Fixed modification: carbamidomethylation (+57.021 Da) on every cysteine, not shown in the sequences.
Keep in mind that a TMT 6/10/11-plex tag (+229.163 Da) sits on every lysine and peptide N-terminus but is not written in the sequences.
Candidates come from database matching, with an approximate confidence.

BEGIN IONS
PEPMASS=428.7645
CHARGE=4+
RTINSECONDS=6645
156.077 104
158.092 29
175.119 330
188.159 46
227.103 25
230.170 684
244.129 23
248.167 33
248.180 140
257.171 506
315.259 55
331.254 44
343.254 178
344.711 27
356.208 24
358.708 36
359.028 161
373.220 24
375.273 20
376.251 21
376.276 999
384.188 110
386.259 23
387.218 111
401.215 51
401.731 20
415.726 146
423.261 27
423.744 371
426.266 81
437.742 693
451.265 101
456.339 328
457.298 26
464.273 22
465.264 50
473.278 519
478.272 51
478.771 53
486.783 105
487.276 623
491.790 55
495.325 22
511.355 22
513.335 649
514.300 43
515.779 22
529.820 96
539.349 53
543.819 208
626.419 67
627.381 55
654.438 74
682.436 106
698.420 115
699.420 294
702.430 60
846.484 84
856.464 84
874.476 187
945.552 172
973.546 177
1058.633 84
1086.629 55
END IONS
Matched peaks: y1 +K = 376.276 | y2 +H = 513.335 | y2 2+ = 257.171 | y3 +I = 626.419 | b4 2+ = 358.708 | b5 2+ +G = 387.218 | b6 +T = 874.476 | b6 2+ = 437.742 | b7 +V = 973.546 | b7 2+ = 487.276 | b8 +L = 1086.629 | b8 2+ = 543.819 | y2-H2O = 495.325 | b2-NH3 = 426.266 | b3-NH3 = 539.349 | b6-H2O = 856.464 | b7-H2O 2+ = 478.272 | a6 = 846.484 | a7 = 945.552 | a8 = 1058.633 | intact tag = 230.170 | b7-H2O 2+ iso1 = 478.771
Top candidate: RGLCGTVLIHK 0.99
PTMs: only the fixed ones
Theoretical neutral mass: 1711.0333 Da
Source protein: Triokinase/FMN cyclase (TKFC, Q3LXA3)
Location: 152-162
Taxon: Homo sapiens

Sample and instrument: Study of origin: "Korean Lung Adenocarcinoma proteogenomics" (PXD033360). Organism of origin: Homo sapiens. Sample details: material: lung tissue; clinical group: never-smoker lung adenocarcinoma without EGFR or ALK alteration; extract: tryptic peptides, high-pH reversed-phase fraction, global proteome; fraction: 21. Proteins were digested with trypsin. Instrument: Q Exactive (fragmentation by HCD).